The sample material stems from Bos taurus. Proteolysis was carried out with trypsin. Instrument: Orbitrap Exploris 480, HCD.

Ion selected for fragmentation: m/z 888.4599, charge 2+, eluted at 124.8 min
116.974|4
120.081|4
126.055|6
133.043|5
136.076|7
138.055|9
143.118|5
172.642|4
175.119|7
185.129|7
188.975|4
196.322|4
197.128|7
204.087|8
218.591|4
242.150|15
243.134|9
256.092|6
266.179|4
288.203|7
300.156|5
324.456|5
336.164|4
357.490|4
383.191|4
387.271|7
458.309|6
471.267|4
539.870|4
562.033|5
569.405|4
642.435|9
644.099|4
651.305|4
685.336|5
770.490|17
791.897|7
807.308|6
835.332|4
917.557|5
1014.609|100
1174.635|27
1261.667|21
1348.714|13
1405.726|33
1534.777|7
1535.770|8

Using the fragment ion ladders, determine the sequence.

The neutral mass is 1774.905 Da for the 2+ precursor at m/z 888.4599.

y series (read from the C-terminus; start 19.018, water plus a proton):
y1 175.119: +156.101 = R
y2 288.203: +113.084 = L/I
y3 387.271: +99.068 = V
y4 458.309: +71.038 = A
y6 642.435: +184.126 = a mass that would fit A + L/I
y(n) 770.490: +128.055 = a mass that would fit Q, or A + G
y(n) 917.557: +147.067 = F
y(n) 1014.609: +97.052 = P
y(n) 1174.635: +160.026 = C(+57.02)
y(n) 1261.667: +87.032 = S
y(n) 1348.714: +87.047 = S
y(n) 1405.726: +57.012 = G
y(n) 1534.777: +129.051 = E
From the last y ion to the intact peptide (MH+): 241.14 = a mass that would fit L/I + Q

Together the steps give <241.14>EGSSC(+57.02)PF<128.055><184.126>AVLR, with each open stretch written as its mass. L stands for leucine or isoleucine, which have the same mass.

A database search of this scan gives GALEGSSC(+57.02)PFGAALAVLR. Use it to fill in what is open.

GAL accounts for the 241.14 gap (calc. 241.143).
GA accounts for the 128.055 gap (calc. 128.059).
AL accounts for the 184.126 gap (calc. 184.121).
The whole peptide comes to 1774.904 Da, against 1774.905 measured.

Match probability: 99%
Ions assigned: imm F at 120.081 | imm C(cam) at 133.043 | y1 at 175.119 | internal AL at 185.129 | b3 at 242.150 | internal LE at 243.134 | y2 at 288.203 | internal LEG at 300.156 | y3 at 387.271 | y4 at 458.309 | y6 at 642.435 | y8 at 770.490 | y9 at 917.557 | y10 at 1014.609 | y11 at 1174.635 | y12 at 1261.667 | y13 at 1348.714 | y14 at 1405.726 | y15 at 1534.777 | y15 M+1 at 1535.770